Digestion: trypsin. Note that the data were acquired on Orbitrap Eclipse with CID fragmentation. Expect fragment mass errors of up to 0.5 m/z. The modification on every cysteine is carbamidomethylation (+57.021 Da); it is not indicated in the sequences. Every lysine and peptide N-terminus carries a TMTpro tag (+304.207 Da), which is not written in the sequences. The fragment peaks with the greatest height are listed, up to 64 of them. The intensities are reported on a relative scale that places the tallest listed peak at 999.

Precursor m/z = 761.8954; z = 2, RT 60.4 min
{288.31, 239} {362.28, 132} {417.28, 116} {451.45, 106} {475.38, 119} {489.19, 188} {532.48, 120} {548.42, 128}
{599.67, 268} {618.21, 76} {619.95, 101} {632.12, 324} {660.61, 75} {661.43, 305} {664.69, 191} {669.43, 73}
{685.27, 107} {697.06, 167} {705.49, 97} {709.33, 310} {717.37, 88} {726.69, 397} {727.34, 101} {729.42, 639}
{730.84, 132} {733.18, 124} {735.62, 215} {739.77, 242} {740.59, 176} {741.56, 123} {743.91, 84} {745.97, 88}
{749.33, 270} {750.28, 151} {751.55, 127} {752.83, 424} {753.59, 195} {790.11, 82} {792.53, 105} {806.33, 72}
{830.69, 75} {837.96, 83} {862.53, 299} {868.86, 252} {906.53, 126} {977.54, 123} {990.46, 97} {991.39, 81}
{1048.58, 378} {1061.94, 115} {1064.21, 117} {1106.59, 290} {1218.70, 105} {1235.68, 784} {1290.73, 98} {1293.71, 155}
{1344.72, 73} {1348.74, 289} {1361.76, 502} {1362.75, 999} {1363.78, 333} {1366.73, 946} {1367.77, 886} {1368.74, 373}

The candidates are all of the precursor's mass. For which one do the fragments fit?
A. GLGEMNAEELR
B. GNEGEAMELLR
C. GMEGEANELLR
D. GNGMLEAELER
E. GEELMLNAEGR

(A)
Matched b and y ions per candidate: 15 for A, 6 for B, 5 for C, 9 for D and 6 for E.

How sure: 99%
Assignments:
1235.68	b9
752.83	p-H2O^2
1048.58	y9
661.43	b4
862.53	y7
1106.59	b8
1348.74	b10
288.31	y2
362.28	b1
906.53	b6
977.54	b7
532.48	b3
475.38	b2
417.28	y3
1218.70	b9-NH3
792.53	b5